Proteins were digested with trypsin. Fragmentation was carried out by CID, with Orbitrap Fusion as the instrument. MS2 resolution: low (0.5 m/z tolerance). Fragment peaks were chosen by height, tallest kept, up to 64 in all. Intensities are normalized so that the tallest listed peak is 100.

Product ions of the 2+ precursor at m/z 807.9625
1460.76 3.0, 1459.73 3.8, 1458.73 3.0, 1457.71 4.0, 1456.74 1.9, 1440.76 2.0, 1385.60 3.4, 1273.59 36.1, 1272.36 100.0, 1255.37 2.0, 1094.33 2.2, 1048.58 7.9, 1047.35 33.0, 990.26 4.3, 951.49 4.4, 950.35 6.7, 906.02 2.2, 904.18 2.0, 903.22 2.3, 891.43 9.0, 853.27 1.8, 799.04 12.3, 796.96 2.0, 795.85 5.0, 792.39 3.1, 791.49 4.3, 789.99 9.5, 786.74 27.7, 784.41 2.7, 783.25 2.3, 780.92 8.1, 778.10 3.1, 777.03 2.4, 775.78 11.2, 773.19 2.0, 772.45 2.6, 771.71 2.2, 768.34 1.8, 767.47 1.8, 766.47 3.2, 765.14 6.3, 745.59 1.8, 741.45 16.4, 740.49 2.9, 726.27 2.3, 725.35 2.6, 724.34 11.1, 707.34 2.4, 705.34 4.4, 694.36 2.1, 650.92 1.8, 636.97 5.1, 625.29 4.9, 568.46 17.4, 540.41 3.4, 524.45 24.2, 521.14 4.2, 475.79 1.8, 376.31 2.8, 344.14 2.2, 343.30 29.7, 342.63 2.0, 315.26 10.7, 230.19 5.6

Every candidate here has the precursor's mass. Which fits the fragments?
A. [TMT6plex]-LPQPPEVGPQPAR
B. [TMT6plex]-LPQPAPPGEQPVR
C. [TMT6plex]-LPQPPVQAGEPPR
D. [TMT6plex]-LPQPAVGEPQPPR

It's A: [TMT6plex]-LPQPPEVGPQPAR.

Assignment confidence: almost certain, 99%
Assignments:
315.26: a1
343.30: b1 or y3
524.45: y10++
540.41: a3
568.46: b3 or y5
625.29: y6
707.34: y7-NH3
724.34: y7
725.35: y7 iso1
799.04: p-H2O++
891.43: b6
950.35: y9
951.49: y9 iso1
1047.35: y10
1272.36: y12
1440.76: b12